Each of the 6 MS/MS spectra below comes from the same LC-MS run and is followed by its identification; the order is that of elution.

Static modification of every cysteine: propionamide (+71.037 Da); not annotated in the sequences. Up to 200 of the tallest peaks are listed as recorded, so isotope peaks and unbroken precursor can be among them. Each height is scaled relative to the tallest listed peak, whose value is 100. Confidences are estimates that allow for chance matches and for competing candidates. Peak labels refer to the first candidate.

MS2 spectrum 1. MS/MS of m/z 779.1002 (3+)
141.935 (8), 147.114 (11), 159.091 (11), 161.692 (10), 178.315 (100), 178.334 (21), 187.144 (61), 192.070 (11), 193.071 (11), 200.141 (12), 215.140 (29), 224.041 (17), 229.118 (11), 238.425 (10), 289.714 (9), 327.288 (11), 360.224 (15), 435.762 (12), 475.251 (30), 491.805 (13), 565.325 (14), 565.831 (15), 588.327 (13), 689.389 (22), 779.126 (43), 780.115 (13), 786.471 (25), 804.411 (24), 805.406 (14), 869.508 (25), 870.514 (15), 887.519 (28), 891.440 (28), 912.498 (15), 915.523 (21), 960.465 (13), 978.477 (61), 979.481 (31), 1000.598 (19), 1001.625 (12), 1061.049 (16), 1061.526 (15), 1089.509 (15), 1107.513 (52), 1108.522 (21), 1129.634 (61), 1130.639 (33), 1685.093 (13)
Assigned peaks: y1 (147.114), a2 (187.144), b2 (215.140), y3 (360.224), y4 (475.251), y5 (588.327), y6 (689.389), y7 (804.411), y8 (891.440)
First choice: TLTGKTITLEVERSDTIDNVK with an M+2 precursor (very likely, 90%)
Chemical formula: C99H173N27O37
Stretches of unproven order: T1-L2, T3-R13, N19-V20

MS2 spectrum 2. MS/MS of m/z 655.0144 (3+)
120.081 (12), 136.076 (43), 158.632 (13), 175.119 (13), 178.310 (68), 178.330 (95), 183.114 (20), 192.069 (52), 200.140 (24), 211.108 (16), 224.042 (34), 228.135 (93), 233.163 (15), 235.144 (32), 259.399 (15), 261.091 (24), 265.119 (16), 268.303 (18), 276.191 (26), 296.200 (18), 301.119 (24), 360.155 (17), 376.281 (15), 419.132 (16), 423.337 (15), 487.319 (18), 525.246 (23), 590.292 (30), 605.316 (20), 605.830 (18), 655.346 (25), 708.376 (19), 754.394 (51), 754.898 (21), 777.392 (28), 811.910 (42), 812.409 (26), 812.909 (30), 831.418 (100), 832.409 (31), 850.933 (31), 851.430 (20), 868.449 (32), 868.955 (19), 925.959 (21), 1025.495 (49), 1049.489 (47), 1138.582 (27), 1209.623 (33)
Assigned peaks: y1 (175.119), a2 (200.140), b2-17 (211.108), b2 (228.135), y12^2 (605.316), y16^2 (754.394), y16^2 isotope (754.898), y17^2 (811.910), y17^2 isotope (812.409), y17^2 2nd isotope (812.909), y8 (831.418), b18-17^2 (850.933), b18-17^2 isotope (851.430), y18^2 (868.449), y18^2 isotope (868.955), y10 (1025.495), y11 (1138.582), y12 (1209.623)
First choice: INLN[Deamidated]GGAIALGHPLGCSGAR (very likely, 90%)
Chemical formula: C83H139N27O26S
Stretches of unproven order: I1-N2, G5-I8, G11-H12, P13-A19

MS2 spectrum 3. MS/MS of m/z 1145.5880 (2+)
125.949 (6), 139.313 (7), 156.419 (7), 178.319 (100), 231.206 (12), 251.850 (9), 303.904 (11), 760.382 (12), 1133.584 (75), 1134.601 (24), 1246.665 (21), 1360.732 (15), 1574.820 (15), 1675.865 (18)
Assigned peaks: y8 (760.382), y11 (1133.584), y12 (1246.665), y13 (1360.732), y15 (1574.820), y16 (1675.865)
First choice: LSSAQQTDVNLPYITADATGPK (very likely, 90%)
Chemical formula: C99H160N26O36
Stretches of unproven order: L1-Q6, D8-V9, P12-I14, T15-K22

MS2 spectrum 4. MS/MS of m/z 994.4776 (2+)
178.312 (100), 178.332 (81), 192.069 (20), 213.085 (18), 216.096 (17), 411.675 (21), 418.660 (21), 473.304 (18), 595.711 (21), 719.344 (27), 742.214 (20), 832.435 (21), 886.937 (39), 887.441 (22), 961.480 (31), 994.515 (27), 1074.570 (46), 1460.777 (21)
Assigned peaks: b2 (216.096), y6 (719.344), y7 (832.435), y16^2 (886.937), y16^2 isotope (887.441), y8 (961.480), y9 (1074.570)
First choice: SQPDTGEQALEICDALAR (very likely, 90%)
Chemical formula: C81H134N24O32S
Stretches of unproven order: S1-Q2, P3-A9, C13-R18

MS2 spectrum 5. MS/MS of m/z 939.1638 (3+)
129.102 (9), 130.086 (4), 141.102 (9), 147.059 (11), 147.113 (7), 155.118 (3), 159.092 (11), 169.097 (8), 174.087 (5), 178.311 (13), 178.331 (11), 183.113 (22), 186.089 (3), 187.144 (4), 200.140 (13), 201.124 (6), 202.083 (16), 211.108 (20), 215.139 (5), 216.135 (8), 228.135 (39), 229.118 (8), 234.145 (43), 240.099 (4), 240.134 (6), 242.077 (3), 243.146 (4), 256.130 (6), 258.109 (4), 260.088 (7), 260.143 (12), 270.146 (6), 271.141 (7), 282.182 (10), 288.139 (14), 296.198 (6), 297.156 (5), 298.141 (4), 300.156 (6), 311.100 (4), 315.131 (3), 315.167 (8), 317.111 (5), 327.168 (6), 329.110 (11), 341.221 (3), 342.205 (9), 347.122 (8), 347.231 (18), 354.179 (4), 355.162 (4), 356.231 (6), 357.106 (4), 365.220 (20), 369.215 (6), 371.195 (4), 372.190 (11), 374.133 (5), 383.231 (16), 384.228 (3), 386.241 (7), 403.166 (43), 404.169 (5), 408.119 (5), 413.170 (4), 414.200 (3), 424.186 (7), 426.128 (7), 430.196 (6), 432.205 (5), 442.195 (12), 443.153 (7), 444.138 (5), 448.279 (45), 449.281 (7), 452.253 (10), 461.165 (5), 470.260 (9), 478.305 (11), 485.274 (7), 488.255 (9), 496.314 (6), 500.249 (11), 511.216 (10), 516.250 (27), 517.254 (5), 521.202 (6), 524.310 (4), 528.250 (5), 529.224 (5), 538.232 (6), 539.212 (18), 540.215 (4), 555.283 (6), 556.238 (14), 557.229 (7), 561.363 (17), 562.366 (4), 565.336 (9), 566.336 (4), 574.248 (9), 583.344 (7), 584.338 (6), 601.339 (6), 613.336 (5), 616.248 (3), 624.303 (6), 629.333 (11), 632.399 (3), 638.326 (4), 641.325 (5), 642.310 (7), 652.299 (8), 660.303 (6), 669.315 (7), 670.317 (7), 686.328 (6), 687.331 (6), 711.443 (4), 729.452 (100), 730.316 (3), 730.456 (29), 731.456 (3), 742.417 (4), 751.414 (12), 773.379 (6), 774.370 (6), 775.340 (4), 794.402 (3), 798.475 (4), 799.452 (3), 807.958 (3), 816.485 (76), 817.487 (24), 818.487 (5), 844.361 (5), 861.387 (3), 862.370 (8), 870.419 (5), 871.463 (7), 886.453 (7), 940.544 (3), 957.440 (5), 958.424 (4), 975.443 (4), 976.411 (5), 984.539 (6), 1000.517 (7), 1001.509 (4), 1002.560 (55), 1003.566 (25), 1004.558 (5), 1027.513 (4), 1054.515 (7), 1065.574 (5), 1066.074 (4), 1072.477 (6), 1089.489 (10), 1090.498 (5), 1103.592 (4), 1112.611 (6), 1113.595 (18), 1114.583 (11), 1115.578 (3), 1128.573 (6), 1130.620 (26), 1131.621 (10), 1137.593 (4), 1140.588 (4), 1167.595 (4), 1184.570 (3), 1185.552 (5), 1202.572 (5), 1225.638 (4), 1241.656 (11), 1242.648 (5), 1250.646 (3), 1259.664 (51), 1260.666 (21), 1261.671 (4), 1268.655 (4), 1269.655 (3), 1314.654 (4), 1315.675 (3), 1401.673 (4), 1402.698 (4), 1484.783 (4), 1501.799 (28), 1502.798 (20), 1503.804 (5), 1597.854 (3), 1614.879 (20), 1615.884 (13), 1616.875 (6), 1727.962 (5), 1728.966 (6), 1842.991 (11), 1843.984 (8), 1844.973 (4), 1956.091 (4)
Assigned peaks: y1-18 (129.102), y1-17 (130.086), int PA-28 (141.102), y1 (147.113), W immonium (159.092), int PA (169.097), int NS-28 (174.087), int SI-18 (183.113), int LT-28 (187.144), a2 (200.140), int SI (201.124), int NS (202.083), b2-17 (211.108), int LT (215.139), y2-18 (216.135), b2 (228.135), int LD (229.118), y2 (234.145), int EQ-18 (240.099), int SPA (256.130), int EQ (258.109), int IC-28 (260.143), int PAL (282.182), int IC (288.139), int INS-18 (297.156), int INS (315.167), int LDI (342.205), y3 (347.231), y7-18^2 (356.231), int SPAL (369.215), int NGSI (372.190), int PALT (383.231), int CLD (403.166), int CLD isotope (404.169), y4 (448.279), y4 isotope (449.281), int SICL (488.255), int PALTI (496.314), int ICLD (516.250), int ICLD isotope (517.254), y5 (561.363), y5 isotope (562.366), int PALTIS (583.344), y6 (632.399), y7-18 (711.443), y7 (729.452), y7 isotope (730.456), y7 2nd isotope (731.456), y13-17^2 (742.417), y8-18 (798.475), y8-17 (799.452), y8 (816.485), y8 isotope (817.487), y8 2nd isotope (818.487), y9 (1002.560), y9 isotope (1003.566), y10-18 (1112.611), y10-17 (1113.595), y10 (1130.620), y10 isotope (1131.621), y11-18 (1241.656), y11 (1259.664), y11 isotope (1260.666), y11 2nd isotope (1261.671)
First choice: NINSNGSICLDILKEQWSPALTISK (very likely, 90%)
Chemical formula: C123H203N33O40S
Stretches of unproven order: N1-I2, N3-K14

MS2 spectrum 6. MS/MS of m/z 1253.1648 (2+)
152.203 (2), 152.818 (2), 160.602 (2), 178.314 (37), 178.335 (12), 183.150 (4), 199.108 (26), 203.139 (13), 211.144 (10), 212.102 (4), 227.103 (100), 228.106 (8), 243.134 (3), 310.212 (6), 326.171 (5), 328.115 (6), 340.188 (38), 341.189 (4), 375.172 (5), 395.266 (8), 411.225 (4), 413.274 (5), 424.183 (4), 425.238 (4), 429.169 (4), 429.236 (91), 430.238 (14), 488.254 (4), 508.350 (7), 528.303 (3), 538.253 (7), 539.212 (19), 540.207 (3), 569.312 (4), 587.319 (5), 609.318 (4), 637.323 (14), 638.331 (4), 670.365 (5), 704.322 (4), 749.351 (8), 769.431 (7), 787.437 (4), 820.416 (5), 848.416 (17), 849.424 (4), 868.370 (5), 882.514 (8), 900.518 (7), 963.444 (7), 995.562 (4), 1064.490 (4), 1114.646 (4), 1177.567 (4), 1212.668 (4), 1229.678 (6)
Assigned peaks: y2 (203.139), int PLV (310.212), int DPL (326.171), int PDD (328.115), int PEI (340.188), int PEI isotope (341.189), int SIC (375.172), b4-18 (395.266), y4-18 (411.225), b4 (413.274), int DPNP (424.183), int DPLV (425.238), y4 (429.236), y4 isotope (430.238), int LSIC (488.254), b5-18 (508.350), y5 (528.303), int PDDPL (538.253), int PNPDD (539.212), b7-18 (769.431), b7 (787.437), b8-18 (882.514), b8 (900.518), b10 (1114.646), b11 (1229.678)
First choice: VLLSICSLLTDPNPDDPLVPEIA (very likely, 90%)
Chemical formula: C112H185N25O37S
Stretches of unproven order: V1-S4, I5-S7, L9-T10, P12-L18, P20-E21, I22-A23

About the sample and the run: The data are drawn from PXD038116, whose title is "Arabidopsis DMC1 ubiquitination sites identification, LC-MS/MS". The study asks how the meiotic recombinase DMC1 of Arabidopsis is ubiquitinated and degraded. Recombinant DMC1 expressed in and purified from E. coli was ubiquitinated in vitro and analysed by LC-MS/MS to map ubiquitinated lysines. Sample details: organism: Arabidopsis thaliana; material: recombinant DMC1 protein purified from Escherichia coli; treatment: in vitro ubiquitination assay. Peptides were generated by digestion with trypsin. Data were collected on Orbitrap Fusion Lumos.